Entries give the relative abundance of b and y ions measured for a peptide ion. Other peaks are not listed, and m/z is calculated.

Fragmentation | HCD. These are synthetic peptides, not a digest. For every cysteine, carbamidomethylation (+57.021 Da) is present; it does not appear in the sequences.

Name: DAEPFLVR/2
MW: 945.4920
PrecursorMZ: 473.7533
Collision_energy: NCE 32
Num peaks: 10
175.119 10 y1
187.071 33 b2
267.674 1 y4^2
274.187 8 y2
316.114 4 b3
316.200 23 y5^2
387.271 11 y3
534.340 17 y4
631.393 100 y5
760.435 9 y6

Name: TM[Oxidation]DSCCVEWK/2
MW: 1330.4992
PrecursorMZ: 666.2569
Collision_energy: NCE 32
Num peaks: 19
147.113 26 y1
249.090 36 b2
333.192 64 y2
364.117 16 b3
441.186 1 y6^2
451.149 6 b4
462.235 29 y3
484.702 1 y7^2
561.303 14 y4
611.180 2 b5
615.733 6 y9^2
721.334 20 y5
771.211 2 b6
870.279 2 b7
881.364 24 y6
968.396 42 y7
999.322 3 b8
1083.423 100 y8
1230.459 4 y9

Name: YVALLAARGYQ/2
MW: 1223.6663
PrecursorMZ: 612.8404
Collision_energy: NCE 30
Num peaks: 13
147.076 9 y1
263.139 51 b2
334.176 55 b3
389.714 6 y7^2
447.260 11 b4
523.262 6 y4
594.299 25 y5
665.337 66 y6
778.421 64 y7
858.520 5 b8
891.505 34 y8
962.542 100 y9
1078.604 8 b10

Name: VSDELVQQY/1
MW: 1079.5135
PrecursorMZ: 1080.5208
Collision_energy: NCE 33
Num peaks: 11
182.081 34 y1
187.108 7 b2
302.135 27 b3
310.140 20 y2
431.177 71 b4
438.198 9 y3
537.267 1 y4
544.261 100 b5
643.330 16 b6
771.388 6 b7
899.447 2 b8

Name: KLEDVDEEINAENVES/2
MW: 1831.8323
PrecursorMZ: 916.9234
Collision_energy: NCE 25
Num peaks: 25
235.092 17 y2
242.186 3 b2
334.161 9 y3
371.229 6 b3
448.204 9 y4
486.256 5 b4
536.264 4 b9^2
577.246 6 y5
585.324 18 b5
593.285 12 b10^2
628.804 23 b11^2
693.325 23 b12^2
700.351 10 b6
750.347 42 b13^2
762.326 8 y7
799.881 100 b14^2
829.394 12 b7
864.402 16 b15^2
875.411 4 y8
958.436 24 b8
1071.520 45 b9
1185.563 20 b10
1256.600 17 b11
1385.643 16 b12
1499.686 8 b13

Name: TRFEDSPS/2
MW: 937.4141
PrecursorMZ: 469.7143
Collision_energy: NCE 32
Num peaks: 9
203.103 85 y2
258.156 5 b2
290.135 2 y3
368.667 2 b6^2
405.224 2 b3
417.193 1 b7^2
534.267 11 b4
649.294 100 b5
736.326 91 b6

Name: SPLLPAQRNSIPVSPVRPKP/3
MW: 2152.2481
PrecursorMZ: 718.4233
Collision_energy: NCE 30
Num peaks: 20
116.071 3 y1
185.092 7 b2
298.176 39 b3
390.740 1 y7^2
411.260 20 b4
488.801 21 y9^2
532.796 11 b10^2
589.338 5 b11^2
693.441 6 y6
780.473 11 y7
823.478 4 y15^2
863.510 4 b8
872.005 100 y16^2
879.541 4 y8
928.547 12 y17^2
976.594 35 y9
985.089 8 y18^2
1019.600 1 b19^2
1064.585 3 b10
1177.669 12 b11

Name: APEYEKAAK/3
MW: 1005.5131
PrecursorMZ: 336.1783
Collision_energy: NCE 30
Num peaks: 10
147.113 70 y1
218.150 54 y2
289.187 90 y3
355.198 18 y6^2
417.282 43 y4
419.719 18 y7^2
468.245 34 y8^2
546.325 37 y5
709.388 100 y6
838.430 60 y7